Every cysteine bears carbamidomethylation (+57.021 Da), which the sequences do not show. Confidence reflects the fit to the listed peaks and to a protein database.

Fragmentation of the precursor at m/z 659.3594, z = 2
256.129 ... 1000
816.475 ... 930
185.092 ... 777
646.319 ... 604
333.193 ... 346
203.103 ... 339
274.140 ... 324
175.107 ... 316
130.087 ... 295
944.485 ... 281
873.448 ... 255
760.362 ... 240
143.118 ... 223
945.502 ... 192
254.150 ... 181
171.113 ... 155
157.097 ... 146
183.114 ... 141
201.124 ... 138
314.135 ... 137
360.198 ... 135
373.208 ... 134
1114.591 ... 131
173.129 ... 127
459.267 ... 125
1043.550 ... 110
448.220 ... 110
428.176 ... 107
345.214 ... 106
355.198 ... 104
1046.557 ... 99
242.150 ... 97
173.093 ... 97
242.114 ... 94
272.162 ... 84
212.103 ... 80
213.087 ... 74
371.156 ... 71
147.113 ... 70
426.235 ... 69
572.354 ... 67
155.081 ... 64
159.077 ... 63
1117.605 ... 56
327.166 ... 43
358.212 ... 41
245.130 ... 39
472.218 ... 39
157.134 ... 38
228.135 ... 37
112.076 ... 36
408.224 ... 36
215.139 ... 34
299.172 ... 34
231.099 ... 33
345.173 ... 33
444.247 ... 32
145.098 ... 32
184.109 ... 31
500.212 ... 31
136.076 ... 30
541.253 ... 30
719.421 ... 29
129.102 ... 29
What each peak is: 360.198 (y3 +GQR); 459.267 (y4 +V); 572.354 (y5 +I); 719.421 (y6 +F); 816.475 (y7 +P); 945.502 (y8 +E); 1046.557 (y9 +T); 1117.605 (y10 +A); 201.124 (b2 +LS); 272.162 (b3 +A); 373.208 (b4 +T); 183.114 (b2-18); 254.150 (b3-18); 355.198 (b4-18); 173.129 (a2); 345.214 (a4); 358.212 (internal PFI)
Ranked matches:
1) LSATEPFIVGQR (99%)
Modifications: none
Molecular formula: C59H96N16O18
Calculated mass: 1316.7089 Da
Error: -3.5 ppm
Share of listed intensity explained: 27%
Bond coverage: 8 of 11
Neutral mass: 1316.704 Da
Order taken from the database: L1-S2, G10-R12

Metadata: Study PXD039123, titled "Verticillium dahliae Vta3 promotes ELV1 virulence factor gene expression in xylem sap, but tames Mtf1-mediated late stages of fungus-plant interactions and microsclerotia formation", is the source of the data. Organism(s): Verticillium dahliae JR2. Sample conditions: strain: JR2; material: mycelium; medium: potato dextrose medium; time: 5 days growth; extract: GFP-Trap pull-down eluate. The protease here was trypsin. For these measurements the instrument was Q Exactive HF. Fragments with a clear isotope pattern were recalculated as singly charged ions.